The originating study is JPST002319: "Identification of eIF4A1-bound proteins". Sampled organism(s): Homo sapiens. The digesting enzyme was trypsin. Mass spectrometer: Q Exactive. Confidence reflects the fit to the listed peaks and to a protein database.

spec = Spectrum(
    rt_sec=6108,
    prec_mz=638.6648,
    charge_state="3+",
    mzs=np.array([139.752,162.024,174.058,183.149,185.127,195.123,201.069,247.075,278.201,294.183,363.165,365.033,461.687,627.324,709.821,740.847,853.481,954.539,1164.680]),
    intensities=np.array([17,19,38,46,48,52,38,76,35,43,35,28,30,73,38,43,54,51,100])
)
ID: MDADGFLPITLIASFHR[Label:13C(6)15N(4)] (confidence 0.90)
Mods: a heavy SILAC label on R17
Theoretical neutral mass: 1912.9745 Da
Error: -1.0 ppm
Matched intensity: 40%
Protein: La-related protein 1 (LARP1, Q6PKG0)
Protein positions: 430-446
Protein's organism: Homo sapiens
Peak labels: y1 185.127 | y5 627.324 | y8 954.539 | y10 1164.680 | b2 247.075